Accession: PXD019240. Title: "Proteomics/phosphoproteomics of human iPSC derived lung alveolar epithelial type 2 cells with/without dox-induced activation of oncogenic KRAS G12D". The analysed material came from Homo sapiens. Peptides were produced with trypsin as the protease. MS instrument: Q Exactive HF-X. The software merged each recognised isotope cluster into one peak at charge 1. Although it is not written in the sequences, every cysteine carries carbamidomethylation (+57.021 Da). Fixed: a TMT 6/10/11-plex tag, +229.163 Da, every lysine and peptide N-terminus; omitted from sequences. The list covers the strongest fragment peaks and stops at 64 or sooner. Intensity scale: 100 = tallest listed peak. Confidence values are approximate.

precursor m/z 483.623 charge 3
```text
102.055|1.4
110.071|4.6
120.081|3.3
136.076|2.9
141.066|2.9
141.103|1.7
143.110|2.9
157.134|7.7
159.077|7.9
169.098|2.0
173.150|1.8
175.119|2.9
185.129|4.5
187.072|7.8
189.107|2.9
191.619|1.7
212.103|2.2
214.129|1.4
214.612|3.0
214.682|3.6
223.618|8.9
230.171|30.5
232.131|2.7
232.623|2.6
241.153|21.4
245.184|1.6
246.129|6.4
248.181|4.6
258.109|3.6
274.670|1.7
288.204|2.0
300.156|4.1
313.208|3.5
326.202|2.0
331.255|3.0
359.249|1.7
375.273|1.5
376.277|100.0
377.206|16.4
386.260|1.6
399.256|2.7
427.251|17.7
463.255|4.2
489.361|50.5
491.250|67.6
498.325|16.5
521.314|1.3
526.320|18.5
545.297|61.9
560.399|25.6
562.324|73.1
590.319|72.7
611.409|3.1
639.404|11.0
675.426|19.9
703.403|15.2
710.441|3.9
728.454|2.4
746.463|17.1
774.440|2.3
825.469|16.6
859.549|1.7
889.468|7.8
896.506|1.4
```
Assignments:
ion	m/z
y1 +K	376.28
y2 +L	489.36
y2(2+)	245.18
y3 +A	560.40
y4 +D	675.43
y5 +A	746.46
y6 +L	859.55
b1 +M[Oxidation]	377.21
b2 +N	491.25
b3 +V	590.32
b4 +L	703.40
b5 +A	774.44
b6 +D	889.47
y1-NH3	359.25
y5-H2O	728.45
b2-CH4SO	427.25
b3-CH4SO	526.32
b4-CH4SO	639.40
b5-CH4SO	710.44
b6-CH4SO	825.47
b7-CH4SO	896.51
a2	463.26
a3	562.32
internal LA-CO	157.13
internal AD-CO	159.08
internal LA	185.13
internal AD	187.07
internal ADA	258.11
internal LAD	300.16
intact tag	230.17
Proposed peptide: M[Oxidation]NVLADALK
Confidence in the match: very high
PTMs: oxidation on M1
Elemental formula: C58[13C]8H115N13[15N]2O18S
Monoisotopic mass: 1447.8474 Da
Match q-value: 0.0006
From protein: Small ribosomal subunit protein uS8 (RPS15A, P62244)
Position in protein: 4-12
Organism: Homo sapiens
Residues whose order the peaks leave open: none